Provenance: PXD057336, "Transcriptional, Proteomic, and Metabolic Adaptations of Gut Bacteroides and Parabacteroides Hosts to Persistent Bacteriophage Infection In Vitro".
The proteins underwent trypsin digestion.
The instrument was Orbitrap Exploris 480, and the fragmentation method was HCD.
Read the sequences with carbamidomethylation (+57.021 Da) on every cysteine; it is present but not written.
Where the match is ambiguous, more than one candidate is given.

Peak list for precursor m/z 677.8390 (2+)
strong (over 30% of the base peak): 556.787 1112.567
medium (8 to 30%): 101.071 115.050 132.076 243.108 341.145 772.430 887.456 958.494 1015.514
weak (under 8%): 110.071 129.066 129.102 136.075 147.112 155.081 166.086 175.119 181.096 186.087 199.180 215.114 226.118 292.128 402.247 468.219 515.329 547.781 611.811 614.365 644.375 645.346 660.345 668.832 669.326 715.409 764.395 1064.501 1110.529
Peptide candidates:
* GGQPGADGAELNIR: 99%
Bond coverage: 11 of 13; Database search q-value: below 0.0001; Source protein: TonB-dependent receptor (DWX27_16325, A0AAQ0LMQ8); Position in protein: 169-182; Precursor neutral mass: 1353.663 Da; Order not fixed by the main ion series: N12-I13
Assigned peaks: immonium Q (101.07), b2 (115.05), int GA (129.07), int PG (155.08), y1 (175.12), int GQ (186.09), a3 (215.11), int QP (226.12), b3 (243.11), int PGAD (341.15), y3 (402.25), b6 (468.22), y4 (515.33), y11-H2O 2+ (547.78), y11 2+ (556.79), y12-H2O 2+ (611.81), y5 (644.38), prec-H2O 2+ (668.83), prec-NH3 2+ (669.33), y6 (715.41), y7 (772.43), y8 (887.46), y9 (958.49), y10 (1015.51), y11 (1112.57)